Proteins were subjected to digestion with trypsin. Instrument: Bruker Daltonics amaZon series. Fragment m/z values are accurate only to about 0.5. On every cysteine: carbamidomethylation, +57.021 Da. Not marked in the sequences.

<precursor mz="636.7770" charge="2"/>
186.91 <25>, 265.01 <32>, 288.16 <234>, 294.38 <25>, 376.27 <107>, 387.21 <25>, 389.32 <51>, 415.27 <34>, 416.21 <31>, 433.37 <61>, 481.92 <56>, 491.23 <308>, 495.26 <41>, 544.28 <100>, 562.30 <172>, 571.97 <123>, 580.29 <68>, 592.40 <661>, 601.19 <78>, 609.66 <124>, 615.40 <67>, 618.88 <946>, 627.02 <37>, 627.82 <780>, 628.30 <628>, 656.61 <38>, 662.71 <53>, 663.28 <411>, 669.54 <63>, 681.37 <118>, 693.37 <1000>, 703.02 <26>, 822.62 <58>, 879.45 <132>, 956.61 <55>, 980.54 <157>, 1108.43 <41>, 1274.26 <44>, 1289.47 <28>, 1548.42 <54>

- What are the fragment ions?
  {"376.27": "b_3-H2O", "433.37": "b_4-H2O", "481.92": "y_9-H2O++", "495.26": "y_4", "562.30": "b_5-H2O", "580.29": "b_5", "592.40": "y_5", "627.82": "precursor-H2O++", "663.28": "b_6-H2O", "681.37": "b_6", "693.37": "y_6", "822.62": "y_7", "879.45": "y_8", "980.54": "y_9", "1108.43": "b_10-H2O"}

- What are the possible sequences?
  {"EYTGETPCGMK": 0.99}

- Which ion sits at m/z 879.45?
  mz=879.45; ion=y_8; description=the last 8 residues (GETPCGMK), charge 1+

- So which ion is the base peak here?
  The signal at m/z 693.37 corresponds to y_6, namely the last 6 residues (TPCGMK), charge 1+.

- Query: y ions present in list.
  y4, y5, y6, y7, y8 and y9.

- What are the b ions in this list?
  b5 and b6.